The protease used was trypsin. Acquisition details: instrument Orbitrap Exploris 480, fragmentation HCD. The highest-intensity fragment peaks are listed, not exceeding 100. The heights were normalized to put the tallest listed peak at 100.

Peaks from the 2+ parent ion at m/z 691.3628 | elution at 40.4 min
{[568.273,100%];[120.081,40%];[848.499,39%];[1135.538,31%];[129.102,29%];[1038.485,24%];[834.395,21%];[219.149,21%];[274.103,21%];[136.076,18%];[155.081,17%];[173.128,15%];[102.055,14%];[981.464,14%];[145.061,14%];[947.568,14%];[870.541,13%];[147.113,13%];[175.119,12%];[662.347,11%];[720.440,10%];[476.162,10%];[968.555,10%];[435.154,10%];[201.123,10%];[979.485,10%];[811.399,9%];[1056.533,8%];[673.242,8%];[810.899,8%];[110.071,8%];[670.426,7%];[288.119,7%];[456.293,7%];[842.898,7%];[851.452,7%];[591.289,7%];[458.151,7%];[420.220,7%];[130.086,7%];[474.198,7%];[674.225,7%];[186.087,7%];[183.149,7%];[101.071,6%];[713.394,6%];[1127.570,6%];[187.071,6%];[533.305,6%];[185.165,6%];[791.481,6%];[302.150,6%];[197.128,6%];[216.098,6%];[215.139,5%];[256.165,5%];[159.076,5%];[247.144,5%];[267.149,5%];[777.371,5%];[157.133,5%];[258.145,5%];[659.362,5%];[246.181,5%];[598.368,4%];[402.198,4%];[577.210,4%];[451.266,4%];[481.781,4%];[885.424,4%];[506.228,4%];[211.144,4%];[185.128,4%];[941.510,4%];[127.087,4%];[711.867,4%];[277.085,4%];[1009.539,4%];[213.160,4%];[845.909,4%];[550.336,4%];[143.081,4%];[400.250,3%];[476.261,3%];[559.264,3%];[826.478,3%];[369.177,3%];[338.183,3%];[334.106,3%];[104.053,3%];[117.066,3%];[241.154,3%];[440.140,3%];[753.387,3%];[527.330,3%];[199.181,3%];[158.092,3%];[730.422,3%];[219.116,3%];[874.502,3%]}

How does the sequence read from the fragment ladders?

The precursor has m/z 691.3628 and charge 2+, which gives a neutral mass of 1380.711 Da.

The y series goes from the C-terminus, and its starting value is water plus a proton (19.018):
y1 175.119: +156.101 = R
y2 338.183: +163.064 = Y
y3 451.266: +113.083 = L/I
y4 550.336: +99.070 = V
y6 720.440: +170.104 = a gap consistent with A + V, or G + L/I
y7 791.481: +71.041 = A
y8 848.499: +57.018 = G
y9 947.568: +99.069 = V
Subtracting the last y ion from MH+: 434.15 = a stretch that the mass alone does not identify

With a proton (1.007) as the starting point, the b ladder from the N-terminus reads:
b2 159.076: +158.069 = a gap consistent with A + S, or G + T
b3 288.119: +129.043 = E
b4 435.154: +147.035 = M(+15.99)

Result: (158.069 Da)EM[Oxidation]VGA(170.104 Da)VLYR, incomplete where a mass is shown. Each L may be isoleucine.

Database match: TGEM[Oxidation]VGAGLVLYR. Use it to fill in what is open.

158.069 = TG (calculated 158.069)
170.104 = GL (calculated 170.106)
Peptide mass: 1380.707 Da (calculated).

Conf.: firm, 99%
Matched peaks:
102.055  immonium E
104.053  immonium M
136.076  immonium Y
158.092  y1-NH3
159.076  b2
175.119  y1
288.119  b3
338.183  y2
435.154  b4
451.266  y3
533.305  y4-NH3
550.336  y4
659.362  precursor-CH4SO^2
720.440  y6
791.481  y7
848.499  y8
947.568  y9